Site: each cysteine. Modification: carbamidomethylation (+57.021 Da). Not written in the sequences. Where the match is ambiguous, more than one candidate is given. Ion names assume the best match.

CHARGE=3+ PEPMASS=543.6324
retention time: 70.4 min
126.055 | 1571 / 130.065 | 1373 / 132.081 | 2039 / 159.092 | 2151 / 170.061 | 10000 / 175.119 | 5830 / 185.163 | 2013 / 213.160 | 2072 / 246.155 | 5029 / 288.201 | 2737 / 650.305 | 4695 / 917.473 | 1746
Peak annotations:
m/z 175.119: y1 +R
m/z 246.155: y2 +A
m/z 650.305: y6
m/z 917.473: y9 +PGI
m/z 213.160: b2 +VL
m/z 185.163: a2
Likeliest peptide: VLVVSVDPGISTTDAR 90%
Modifications: none
Elemental formula: C70H121N19O25
Precursor mass error: -1.7 ppm
Matched intensity: 52%
Bonds covered: 5 of 15
Precursor neutral mass: 1627.875 Da

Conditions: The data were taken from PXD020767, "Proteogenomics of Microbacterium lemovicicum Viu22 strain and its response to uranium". Material from Microbacterium sp. LEw-1055 was analysed. Experimental condition: strain: Viu22. Protease: trypsin. The spectra were recorded on Q Exactive HF.